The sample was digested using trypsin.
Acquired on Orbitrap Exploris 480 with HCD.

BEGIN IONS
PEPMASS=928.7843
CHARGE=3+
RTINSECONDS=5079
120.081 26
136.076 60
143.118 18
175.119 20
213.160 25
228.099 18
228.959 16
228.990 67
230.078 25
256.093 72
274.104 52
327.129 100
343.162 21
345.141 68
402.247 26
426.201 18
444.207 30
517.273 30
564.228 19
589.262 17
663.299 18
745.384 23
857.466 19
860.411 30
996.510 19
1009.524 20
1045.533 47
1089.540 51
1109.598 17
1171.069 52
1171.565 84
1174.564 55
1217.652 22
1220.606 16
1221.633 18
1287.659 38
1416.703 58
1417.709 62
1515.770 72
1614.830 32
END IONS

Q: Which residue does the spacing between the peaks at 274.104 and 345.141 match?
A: With a residue mass of 71.037, alanine (A) matches the gap of 71.037.

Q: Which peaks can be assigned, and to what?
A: 175.12 -> y1 +R; 402.25 -> y3 +IN; 517.27 -> y4 +D; 745.38 -> y6 +LD; 860.41 -> y7 +D; 1045.53 -> y9 +GK; 1174.56 -> y10 +E; 1287.66 -> y11 +I; 1416.70 -> y12 +E; 1515.77 -> y13 +V; 1614.83 -> y14 +V; 857.47 -> y15^2+ +V; 996.51 -> y17^2+ +YD; 1089.54 -> y19^2+ +GE; 1171.07 -> y20^2+ +Y; 1220.61 -> y21^2+ +V; 274.10 -> b3 +DGT; 345.14 -> b4 +A; 444.21 -> b5 +V; 256.09 -> b3-H2O; 327.13 -> b4-H2O; 426.20 -> b5-H2O; 589.26 -> b6-H2O; 343.16 -> DIN internal; 136.08 -> immonium Y; 1171.57 -> y20^2+ iso1; 1417.71 -> y12 iso1

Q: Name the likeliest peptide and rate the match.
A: DGTAVYGEYDVVVEIEGKDLDDINR
How sure: fairly confident

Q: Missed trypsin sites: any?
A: 1 missed, following K18.